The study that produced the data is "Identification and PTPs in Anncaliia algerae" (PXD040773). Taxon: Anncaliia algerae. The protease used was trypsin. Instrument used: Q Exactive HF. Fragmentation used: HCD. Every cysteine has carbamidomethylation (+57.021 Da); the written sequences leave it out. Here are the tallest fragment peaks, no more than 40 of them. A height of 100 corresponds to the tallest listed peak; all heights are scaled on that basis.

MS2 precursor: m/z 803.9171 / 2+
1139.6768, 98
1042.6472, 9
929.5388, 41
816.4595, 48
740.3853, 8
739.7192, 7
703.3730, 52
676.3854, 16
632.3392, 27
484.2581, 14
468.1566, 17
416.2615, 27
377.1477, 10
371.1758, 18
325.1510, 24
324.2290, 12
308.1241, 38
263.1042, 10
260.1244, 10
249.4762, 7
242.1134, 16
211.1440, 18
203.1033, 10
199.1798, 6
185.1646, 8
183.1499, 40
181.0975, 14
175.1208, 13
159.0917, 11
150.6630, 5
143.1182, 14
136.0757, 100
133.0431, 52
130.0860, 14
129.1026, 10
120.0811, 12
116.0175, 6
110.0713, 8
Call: SGYCPILIATDVAAR
Assignment confidence: near certain
Backbone bonds with an ion: 8 of 14
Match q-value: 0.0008
Protein match: RNA helicase (H312_01872, A0A059F0M0)
Protein positions: 389-403
Fragment ions:
immonium Y: 136.0757
y11: 1139.6768
immonium C(cam): 133.0431
y7: 703.3730
y8: 816.4595
y9: 929.5388
internal PI-28: 183.1499
b3: 308.1241
y4: 416.2615
y6: 632.3392
internal PI: 211.1440
internal CPI: 371.1758
b4: 468.1566
internal CPIL: 484.2581
y1: 175.1208
internal PIL: 324.2290